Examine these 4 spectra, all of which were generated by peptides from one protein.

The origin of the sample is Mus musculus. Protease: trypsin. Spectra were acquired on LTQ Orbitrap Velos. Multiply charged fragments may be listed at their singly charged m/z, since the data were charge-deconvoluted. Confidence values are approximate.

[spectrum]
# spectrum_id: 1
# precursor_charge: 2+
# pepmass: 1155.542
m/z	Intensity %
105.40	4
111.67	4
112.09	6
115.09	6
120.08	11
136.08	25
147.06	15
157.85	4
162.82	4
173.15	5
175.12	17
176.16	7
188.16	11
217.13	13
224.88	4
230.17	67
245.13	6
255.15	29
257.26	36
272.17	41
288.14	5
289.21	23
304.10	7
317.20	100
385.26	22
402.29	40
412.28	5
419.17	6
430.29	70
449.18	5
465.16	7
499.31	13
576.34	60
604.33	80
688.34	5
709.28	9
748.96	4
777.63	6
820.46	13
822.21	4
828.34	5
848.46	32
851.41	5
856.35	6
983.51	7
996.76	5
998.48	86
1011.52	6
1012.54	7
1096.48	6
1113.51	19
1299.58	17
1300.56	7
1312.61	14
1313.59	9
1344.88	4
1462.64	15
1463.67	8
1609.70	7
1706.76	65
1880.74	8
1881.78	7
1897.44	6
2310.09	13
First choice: [TMT6plex]-SLC[Propionamide]PFYGEDFYC[Propionamide]EIPR [confident]
Peak identities: immonium R-NH3 112.09; immonium F 120.08; immonium Y 136.08; y1 175.12; int(PF-CO) 217.13; intact tag 230.17; int(PF) 245.13; y2-NH3 255.15; y2 272.17; int(LC[Propionamide]) 288.14; a1 289.21; int(C[Propionamide]E) 304.10; b1 317.20; y3 385.26; a2 402.29; b2-H2O 412.28; int(C[Propionamide]PF) 419.17; b2 430.29; int(YGED) 465.16; a3 576.34; b3 604.33; a5 820.46; b5 848.46; y6 851.41; y7 998.48; b6 1011.52; y8-NH3 1096.48; y8 1113.51; y10 1299.58; b9 1312.61; y11 1462.64; y12 1609.70; y13 1706.76; precursor 2310.09

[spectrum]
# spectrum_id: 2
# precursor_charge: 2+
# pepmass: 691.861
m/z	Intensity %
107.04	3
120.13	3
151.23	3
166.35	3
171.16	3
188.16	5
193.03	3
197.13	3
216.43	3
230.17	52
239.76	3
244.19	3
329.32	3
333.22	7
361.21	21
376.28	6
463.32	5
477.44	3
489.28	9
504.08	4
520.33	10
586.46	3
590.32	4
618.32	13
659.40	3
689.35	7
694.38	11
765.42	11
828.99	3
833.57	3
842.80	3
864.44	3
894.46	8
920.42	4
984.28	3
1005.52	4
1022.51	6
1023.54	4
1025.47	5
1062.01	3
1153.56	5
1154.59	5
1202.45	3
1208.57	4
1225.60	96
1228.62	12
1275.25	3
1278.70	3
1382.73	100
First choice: [TMT6plex]-MQEAC[Propionamide]GSK[TMT6plex] [confident]
Peak identities: intact tag 230.17; a1 333.22; b1 361.21; y1 376.28; y2 463.32; b2 489.28; y3 520.33; a3 590.32; b3 618.32; b4 689.35; y4 694.38; y5 765.42; y6 894.46; b6 920.42; y7 1022.51; precursor 1382.73

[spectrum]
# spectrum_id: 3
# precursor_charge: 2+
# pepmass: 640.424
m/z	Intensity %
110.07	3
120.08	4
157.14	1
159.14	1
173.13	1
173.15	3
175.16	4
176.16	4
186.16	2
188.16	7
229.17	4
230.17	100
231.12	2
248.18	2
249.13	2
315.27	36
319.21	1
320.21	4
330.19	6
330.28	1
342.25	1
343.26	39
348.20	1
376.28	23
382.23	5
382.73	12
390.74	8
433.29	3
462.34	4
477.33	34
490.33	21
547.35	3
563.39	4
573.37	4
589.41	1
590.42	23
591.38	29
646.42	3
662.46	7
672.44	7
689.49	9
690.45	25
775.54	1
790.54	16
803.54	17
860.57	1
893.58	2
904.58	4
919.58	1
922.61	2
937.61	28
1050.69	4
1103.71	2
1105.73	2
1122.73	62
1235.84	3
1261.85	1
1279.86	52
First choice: [TMT6plex]-IFTVITK[TMT6plex] [confident]
Peak identities: immonium F 120.08; intact tag 230.17; int(FT-H2O) 231.12; int(FT) 249.13; a1 315.27; int(FTV-H2O) 330.19; b1 343.26; int(FTV) 348.20; y1 376.28; a2 462.34; y2 477.33; b2 490.33; a3 563.39; b3-H2O 573.37; y3 590.42; b3 591.38; a4 662.46; b4-H2O 672.44; y4 689.49; b4 690.45; a5 775.54; y5 790.54; b5 803.54; b6 904.58; y6 937.61; precursor 1279.86

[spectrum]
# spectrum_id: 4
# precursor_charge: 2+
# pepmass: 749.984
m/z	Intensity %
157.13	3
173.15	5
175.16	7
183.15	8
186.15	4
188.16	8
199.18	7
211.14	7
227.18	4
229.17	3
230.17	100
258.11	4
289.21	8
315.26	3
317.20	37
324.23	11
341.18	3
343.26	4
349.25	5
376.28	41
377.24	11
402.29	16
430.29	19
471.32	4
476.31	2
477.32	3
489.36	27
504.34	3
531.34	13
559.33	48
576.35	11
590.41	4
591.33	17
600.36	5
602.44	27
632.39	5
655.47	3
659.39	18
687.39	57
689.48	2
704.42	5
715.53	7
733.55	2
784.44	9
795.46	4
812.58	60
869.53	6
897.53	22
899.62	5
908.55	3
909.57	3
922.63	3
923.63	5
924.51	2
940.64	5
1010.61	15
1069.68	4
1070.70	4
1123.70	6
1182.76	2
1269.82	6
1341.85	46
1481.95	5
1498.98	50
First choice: [TMT6plex]-SIEQPILLK[TMT6plex] [confident]
Peak identities: int(PI-CO) 183.15; int(IL-CO) 199.18; int(PI) 211.14; int(IL) 227.18; intact tag 230.17; int(EQ) 258.11; a1 289.21; b1 317.20; int(PIL) 324.23; y1 376.28; a2 402.29; b2 430.29; y2 489.36; a3 531.34; b3 559.33; y3 602.44; a4 659.39; b4 687.39; y4 715.53; b5 784.44; y5 812.58; a6 869.53; b6 897.53; y6 940.64; b7 1010.61; y7 1069.68; b8 1123.70; y8 1182.76

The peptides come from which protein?
Ras GTPase-activating protein 3 (Rasa3, Q60790).

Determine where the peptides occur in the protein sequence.
SLCPFYGEDFYCEIPR (56-71), IFTVITK (437-443), SIEQPILLK (571-579), MQEACGSK (747-754).

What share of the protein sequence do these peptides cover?
That is 40 of 834 residues, so 5%.